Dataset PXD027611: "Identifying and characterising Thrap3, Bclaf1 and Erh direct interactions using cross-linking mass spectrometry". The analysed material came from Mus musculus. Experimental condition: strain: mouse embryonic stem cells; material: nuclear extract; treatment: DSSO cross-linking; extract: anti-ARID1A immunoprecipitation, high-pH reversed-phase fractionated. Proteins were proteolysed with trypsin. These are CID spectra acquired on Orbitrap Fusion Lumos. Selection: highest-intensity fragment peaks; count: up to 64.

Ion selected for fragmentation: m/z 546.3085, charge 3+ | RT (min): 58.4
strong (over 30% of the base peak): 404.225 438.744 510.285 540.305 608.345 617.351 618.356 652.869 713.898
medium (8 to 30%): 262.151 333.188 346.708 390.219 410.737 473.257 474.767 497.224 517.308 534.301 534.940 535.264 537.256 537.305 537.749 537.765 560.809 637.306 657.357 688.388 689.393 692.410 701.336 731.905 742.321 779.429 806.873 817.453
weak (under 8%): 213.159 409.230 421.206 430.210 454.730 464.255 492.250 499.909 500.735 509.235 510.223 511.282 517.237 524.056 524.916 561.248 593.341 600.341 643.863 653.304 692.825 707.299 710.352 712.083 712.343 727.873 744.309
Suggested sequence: LHSLAAVQQATIAASR
Estimated confidence: almost certain, 99%
Mods: none | Mass error: -1.2 ppm | Intensity explained: 59% | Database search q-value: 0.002 | Protein match: Polyhomeotic-like protein 1 (Phc1, Q64028) | Residues: 67-82 | Species: Mus musculus | Observed mass: 1635.904 Da | Termini: one end was not made by the enzyme | Order not fixed by the main ion series: L1-A6
Annotated peaks: y(2) (262.151), y(3) (333.188), b(7)(2+) (346.708), y(4) (404.225), y(8)(2+) (409.230), b(8)(2+) (410.737), y(9)-18(2+) (464.255), y(9)(2+) (473.257), b(9)(2+) (474.767), b(10)(2+) (510.285), y(5) (517.308), precursor-18(3+) (540.305), b(11)(2+) (560.809), b(6) (593.341), y(6)-18 (600.341), b(12)-18(2+) (608.345), b(12)(2+) (617.351), y(6) (618.356), b(13)-18(2+) (643.863), b(13)(2+) (652.869), b(14)(2+) (688.388), y(7) (689.393), b(7) (692.410), b(15)(2+) (731.905), y(8) (817.453)